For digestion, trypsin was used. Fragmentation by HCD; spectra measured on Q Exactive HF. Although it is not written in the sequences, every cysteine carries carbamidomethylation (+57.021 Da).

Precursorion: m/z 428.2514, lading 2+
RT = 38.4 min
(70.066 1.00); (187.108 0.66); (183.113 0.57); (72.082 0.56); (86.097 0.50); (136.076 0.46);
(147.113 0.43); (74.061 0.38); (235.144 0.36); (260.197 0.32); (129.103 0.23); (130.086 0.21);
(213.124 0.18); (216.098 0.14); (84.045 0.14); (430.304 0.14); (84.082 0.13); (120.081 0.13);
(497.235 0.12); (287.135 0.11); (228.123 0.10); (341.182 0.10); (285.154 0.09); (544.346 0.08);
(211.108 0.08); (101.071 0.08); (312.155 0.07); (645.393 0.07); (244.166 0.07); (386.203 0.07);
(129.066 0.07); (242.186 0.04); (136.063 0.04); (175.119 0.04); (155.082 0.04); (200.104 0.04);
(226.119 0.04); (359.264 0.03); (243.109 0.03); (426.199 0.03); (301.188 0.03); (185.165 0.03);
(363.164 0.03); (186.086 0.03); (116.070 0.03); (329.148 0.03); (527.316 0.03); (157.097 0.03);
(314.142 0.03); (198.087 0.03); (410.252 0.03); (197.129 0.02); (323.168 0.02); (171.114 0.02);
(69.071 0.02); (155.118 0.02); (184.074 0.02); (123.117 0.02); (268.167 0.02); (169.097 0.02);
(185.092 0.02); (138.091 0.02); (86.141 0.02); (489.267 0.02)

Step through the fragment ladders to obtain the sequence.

The neutral mass is 854.488 Da for the 2+ precursor at m/z 428.2514.

y ladder (C-terminus first), start = water + proton (19.018):
y1 147.113: +128.095 = K
y2 260.197: +113.084 = L/I
y3 359.264: +99.067 = V
y4 430.304: +71.040 = A
y5 544.346: +114.042 = N
y6 645.393: +101.047 = T
Step from the last y ion to MH+: 210.10 = unidentified residues

The b-ion series, read from the N-terminus, with a start of 1.007 (one proton):
b 211.108: +210.101 = unidentified residues
b 312.155: +101.047 = T
b 426.199: +114.044 = N
b 497.235: +71.036 = A
Difference between MH+ less water and the last b ion: 340.25 = unidentified residues

Partial sequence: [gap 210.101]TNAVLK. Mass does not tell L from I, so L stands for either.

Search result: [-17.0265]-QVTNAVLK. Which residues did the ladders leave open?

[-17.0265]-QV weighs 210.100, for the gap of 210.101.
Total: 854.486 Da calculated, 854.488 Da from the precursor.

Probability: 0.99
Peak assignments: y1 = 147.113, y2 = 260.197, y3 = 359.264, y4 = 430.304, y5 = 544.346, y6 = 645.393, b2 = 211.108, b3 = 312.155, b4 = 426.199, b5 = 497.235, y1-H2O = 129.103, y1-NH3 = 130.086, y2-H2O = 242.186, y5-NH3 = 527.316, a1 = 84.045, a2 = 183.113, internal-NAV = 285.154, internal-TNA = 287.135, internal-VTNA = 386.203, immonium V = 72.082, immonium T = 74.061, immonium K-NH3 = 84.082, immonium L/I = 86.097, immonium Q = 101.071